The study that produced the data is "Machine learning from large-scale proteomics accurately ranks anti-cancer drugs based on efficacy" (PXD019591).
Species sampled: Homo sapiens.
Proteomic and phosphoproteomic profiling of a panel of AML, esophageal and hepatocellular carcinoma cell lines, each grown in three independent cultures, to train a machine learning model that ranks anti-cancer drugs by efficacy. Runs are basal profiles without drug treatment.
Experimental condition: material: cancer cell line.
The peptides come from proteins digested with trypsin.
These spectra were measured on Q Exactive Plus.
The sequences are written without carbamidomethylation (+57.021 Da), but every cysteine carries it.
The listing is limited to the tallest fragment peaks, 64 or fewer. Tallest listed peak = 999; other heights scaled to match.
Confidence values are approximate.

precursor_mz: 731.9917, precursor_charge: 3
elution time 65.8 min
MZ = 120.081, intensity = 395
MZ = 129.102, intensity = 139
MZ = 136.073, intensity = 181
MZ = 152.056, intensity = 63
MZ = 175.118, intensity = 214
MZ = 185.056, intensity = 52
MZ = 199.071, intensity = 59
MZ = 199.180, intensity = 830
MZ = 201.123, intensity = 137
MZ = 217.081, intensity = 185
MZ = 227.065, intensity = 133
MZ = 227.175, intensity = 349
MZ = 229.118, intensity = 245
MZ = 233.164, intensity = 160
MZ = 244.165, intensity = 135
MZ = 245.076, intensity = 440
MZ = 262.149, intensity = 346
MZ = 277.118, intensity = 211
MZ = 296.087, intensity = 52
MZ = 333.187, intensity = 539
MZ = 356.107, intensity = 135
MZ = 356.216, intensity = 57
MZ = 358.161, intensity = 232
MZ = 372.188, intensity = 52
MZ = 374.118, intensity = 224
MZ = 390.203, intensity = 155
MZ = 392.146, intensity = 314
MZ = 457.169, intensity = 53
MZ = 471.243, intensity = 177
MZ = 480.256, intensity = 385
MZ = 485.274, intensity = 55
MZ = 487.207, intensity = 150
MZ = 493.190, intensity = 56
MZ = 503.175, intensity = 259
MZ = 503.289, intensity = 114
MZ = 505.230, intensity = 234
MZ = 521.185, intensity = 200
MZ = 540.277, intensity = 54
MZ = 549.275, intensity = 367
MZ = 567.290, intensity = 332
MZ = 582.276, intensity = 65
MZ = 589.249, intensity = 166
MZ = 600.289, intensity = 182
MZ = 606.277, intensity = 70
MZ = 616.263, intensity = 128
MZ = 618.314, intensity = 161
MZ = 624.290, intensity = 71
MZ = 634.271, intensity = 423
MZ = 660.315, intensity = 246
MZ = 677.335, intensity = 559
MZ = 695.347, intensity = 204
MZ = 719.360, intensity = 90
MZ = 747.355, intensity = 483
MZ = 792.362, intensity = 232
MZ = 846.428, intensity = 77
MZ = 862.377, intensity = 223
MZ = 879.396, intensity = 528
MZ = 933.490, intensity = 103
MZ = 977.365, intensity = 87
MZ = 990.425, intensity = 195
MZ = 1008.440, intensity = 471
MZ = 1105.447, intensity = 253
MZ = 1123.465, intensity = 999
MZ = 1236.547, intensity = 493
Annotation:
- 175.118: y1 +R
- 262.149: y2 +S
- 333.187: y3 +A
- 480.256: y4 +F
- 977.365: y8
- 862.377: y14++
- 227.175: b2 +LI
- 356.216: b3 +E
- 471.243: b4 +D
- 600.289: b5 +E
- 747.355: b6 +F
- 549.275: y5-H3PO4
- 677.335: y6-H3PO4
- 792.362: y7-H3PO4
- 879.396: y8-H3PO4
- 1008.440: y9-H3PO4
- 1123.465: y10-H3PO4
- 1236.547: y11-H3PO4
- 582.276: b5-H2O
- 199.180: a2
- 719.360: a6
- 199.071: internal ES-H2O
- 201.123: internal ID-CO
- 217.081: internal ES
- 227.065: internal ED-H2O
- 229.118: internal ID
- 245.076: internal ED
- 277.118: internal EF
- 356.107: internal EDE-H2O
- 358.161: internal IED
- 372.188: internal EFI-H2O
- 374.118: internal EDE
- 390.203: internal EFI
- 392.146: internal DEF
- 503.289: internal EFII
- 505.230: internal DEFI
- 521.185: internal EDEF
- 120.081: imm(F)
Peptide: LIEDEFIIDESDQS[+79.9663]FASR
Confidence: 70%
Close rivals: LIEDEFIIDES[+79.9663]DQSFASR (25%)
Too few site-determining ions to place the modification firmly.
Measured neutral mass: 2192.953 Da